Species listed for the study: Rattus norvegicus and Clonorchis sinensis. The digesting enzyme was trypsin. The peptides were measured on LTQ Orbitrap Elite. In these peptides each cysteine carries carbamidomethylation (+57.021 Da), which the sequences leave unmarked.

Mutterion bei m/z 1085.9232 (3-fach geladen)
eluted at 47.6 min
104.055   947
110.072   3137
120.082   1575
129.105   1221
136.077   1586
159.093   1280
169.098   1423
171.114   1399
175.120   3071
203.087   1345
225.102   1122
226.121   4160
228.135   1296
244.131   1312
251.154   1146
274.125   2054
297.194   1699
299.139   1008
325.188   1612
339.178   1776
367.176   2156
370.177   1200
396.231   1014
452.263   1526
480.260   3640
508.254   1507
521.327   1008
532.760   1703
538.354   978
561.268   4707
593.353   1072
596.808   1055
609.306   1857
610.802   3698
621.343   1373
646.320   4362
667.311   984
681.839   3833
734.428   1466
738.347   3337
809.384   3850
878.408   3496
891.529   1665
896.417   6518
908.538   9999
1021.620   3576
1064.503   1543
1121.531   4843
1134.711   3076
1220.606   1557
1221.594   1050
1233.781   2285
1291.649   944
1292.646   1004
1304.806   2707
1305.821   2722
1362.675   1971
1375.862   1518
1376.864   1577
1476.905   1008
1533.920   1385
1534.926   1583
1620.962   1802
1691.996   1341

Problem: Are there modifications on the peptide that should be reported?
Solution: No, there is none to report.

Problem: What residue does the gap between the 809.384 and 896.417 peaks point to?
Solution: Spacing 87.033 -> serine (S), residue mass 87.032.

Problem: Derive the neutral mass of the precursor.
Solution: 3254.748 Da, where the mass equals 3 times (m/z − 1.00728).

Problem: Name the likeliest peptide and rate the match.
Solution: AASHLEEASPAGVAAMAASGTAAVLLPTTAHLLR (high)

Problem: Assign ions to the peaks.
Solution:
- 175.120: y1
- 538.354: y4
- 908.538: y8
- 1021.620: y9
- 1134.711: y10
- 1233.781: y11
- 1304.806: y12
- 1375.862: y13
- 1476.905: y14
- 1533.920: y15
- 1620.962: y16
- 1691.996: y17
- 367.176: b4
- 480.260: b5
- 609.306: b6
- 738.347: b7
- 809.384: b8
- 896.417: b9
- 1064.503: b11
- 532.760: b11^2
- 1121.531: b12
- 561.268: b12^2
- 1220.606: b13
- 610.802: b13^2
- 1291.649: b14
- 646.320: b14^2
- 1362.675: b15
- 681.839: b15^2
- 521.327: y4-NH3
- 878.408: b9-H2O
- 339.178: a4
- 452.263: a5
- 169.098: int(PA)
- 171.114: int(VA)
- 203.087: int(AM)
- 226.121: int(PAG)
- 228.135: int(AGV)
- 244.131: int(TAA)
- 251.154: int(HL)
- 274.125: int(AAM)
- 325.188: int(PAGV)
- 508.254: int(PTTAH)
- 621.343: int(PTTAHL)
- 104.055: imm(M)
- 110.072: imm(H)
- 1292.646: b14+i
- 1376.864: y13+i
- 1534.926: y15+i

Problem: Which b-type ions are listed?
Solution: b4, b5, b6, b7, b8, b9, b11, b12, b13, b14 and b15.

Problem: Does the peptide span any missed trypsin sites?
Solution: None present.